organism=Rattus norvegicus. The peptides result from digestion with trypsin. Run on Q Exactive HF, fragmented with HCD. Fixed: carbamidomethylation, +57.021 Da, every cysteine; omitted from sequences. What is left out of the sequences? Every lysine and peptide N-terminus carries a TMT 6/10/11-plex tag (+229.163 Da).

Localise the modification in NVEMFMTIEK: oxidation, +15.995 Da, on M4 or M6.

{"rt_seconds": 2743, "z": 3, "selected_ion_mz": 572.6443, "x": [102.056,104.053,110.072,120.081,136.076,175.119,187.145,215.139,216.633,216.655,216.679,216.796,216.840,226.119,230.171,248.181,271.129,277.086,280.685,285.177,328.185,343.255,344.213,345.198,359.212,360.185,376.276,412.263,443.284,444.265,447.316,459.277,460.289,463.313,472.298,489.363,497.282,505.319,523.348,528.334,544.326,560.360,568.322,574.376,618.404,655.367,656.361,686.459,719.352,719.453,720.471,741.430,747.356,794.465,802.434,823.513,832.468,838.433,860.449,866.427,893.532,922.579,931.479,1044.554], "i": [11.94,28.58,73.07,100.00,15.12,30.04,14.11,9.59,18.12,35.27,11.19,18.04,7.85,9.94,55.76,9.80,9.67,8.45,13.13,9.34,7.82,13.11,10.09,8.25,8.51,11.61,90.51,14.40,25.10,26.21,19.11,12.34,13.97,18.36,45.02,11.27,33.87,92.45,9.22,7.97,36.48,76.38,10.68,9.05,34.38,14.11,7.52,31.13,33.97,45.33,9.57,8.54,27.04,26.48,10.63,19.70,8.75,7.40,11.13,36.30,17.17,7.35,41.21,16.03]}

Modification site M4, peptide NVEM(+15.99)FMTIEK. The observation of b4 at 719.352 and b5 at 866.427 is consistent with M4 and inconsistent with M6.

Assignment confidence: high
Peak assignments:
  376.276 y1
  505.319 y2
  618.404 y3
  719.453 y4
  344.213 b1
  443.284 b2
  719.352 b4
  866.427 b5
  832.468 y5-H2O
  655.367 b4-CH4SO
  802.434 b5-CH4SO
  544.326 a3
  838.433 a5
  102.056 imm(E)
  104.053 imm(M)
  120.081 imm(F)
  230.171 whole tag